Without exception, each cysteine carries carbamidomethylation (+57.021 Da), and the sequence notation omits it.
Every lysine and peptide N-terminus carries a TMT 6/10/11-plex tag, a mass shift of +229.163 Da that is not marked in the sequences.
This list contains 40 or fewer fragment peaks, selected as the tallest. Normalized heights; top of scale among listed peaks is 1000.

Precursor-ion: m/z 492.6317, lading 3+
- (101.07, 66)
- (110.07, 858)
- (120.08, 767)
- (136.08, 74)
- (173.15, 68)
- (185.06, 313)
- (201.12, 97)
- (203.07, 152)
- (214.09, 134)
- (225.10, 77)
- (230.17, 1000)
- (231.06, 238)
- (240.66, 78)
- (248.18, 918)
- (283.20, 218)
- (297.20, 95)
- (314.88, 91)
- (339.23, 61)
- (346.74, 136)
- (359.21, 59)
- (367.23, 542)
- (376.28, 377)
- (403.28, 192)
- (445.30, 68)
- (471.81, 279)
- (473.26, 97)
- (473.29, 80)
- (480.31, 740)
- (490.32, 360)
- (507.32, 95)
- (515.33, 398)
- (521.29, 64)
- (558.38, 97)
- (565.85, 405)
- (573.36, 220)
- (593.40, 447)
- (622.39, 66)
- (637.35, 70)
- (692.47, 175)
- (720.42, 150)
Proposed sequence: HLIVFM[Oxidation]NK, almost certain
Modified residues: oxidation on M6 | Mass error: -0.2 ppm | Explained intensity: 59% | Bond coverage: 7 of 7 | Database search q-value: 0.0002 | Observed mass: 1474.873 Da
Matched peaks:
110.07,imm(H)
120.08,imm(F)
230.17,tag ion
240.66,b2^2+
297.20,b3^2+
339.23,a1
346.74,b4^2+
367.23,b1
376.28,y1
473.29,y2-NH3
480.31,b2
490.32,y2
573.36,y3-CH4SO
593.40,b3
637.35,y3
692.47,b4
720.42,y4-CH4SO

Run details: The peptides come from proteins digested with trypsin. Spectra were recorded on Q Exactive using HCD fragmentation.